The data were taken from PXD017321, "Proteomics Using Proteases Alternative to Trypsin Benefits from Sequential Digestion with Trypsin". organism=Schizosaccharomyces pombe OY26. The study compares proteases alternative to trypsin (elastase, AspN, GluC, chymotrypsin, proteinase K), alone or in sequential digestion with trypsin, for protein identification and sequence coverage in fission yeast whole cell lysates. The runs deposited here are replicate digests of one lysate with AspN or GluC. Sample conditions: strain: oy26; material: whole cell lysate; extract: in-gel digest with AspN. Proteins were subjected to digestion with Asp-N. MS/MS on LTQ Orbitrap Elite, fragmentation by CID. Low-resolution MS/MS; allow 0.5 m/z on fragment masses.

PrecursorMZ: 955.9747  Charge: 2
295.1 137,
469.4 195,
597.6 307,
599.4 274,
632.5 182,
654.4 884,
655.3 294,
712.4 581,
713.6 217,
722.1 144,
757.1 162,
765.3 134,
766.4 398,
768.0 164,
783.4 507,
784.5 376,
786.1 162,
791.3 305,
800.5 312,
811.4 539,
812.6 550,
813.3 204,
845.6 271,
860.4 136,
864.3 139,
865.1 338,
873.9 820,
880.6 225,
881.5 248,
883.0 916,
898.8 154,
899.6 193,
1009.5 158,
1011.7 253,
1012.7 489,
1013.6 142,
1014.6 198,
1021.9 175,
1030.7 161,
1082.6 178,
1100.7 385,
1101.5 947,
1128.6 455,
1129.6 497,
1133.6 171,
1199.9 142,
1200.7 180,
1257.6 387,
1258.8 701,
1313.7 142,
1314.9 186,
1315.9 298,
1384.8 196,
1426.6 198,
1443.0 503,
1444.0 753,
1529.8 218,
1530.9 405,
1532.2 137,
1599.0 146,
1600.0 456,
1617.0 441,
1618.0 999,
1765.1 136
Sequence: DEVIAALVSMVEGKSSFE (prob. 0.99)
Mods: none
Share of listed intensity explained: 36%
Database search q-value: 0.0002
Source protein: Putative glycine--tRNA ligase (grs1, Q10179)
Protein positions: 621-638
Protein's organism: Schizosaccharomyces pombe
Order taken from the database: D1-A6, S9-V11, F17-E18
Fragment matches: 654.4 is y6, 712.4 is b7, 811.4 is b8, 783.4 is y7, 1443.0 is b14, 1128.6 is b11, 1617.0 is b16, 1257.6 is b12, 1100.7 is y10, 597.6 is y5, 655.3 is y6 M+1, 599.4 is b6, 1011.7 is b10-H2O, 880.6 is b9-H2O, 1529.8 is b15, 469.4 is y4, 1314.9 is b13, 1082.6 is y10-H2O, 898.8 is y17(2+) or b9, 1599.0 is b16-H2O, 722.1 is b14(2+), 864.3 is y8-H2O, 295.1 is y2, 765.3 is y7-H2O or b15(2+)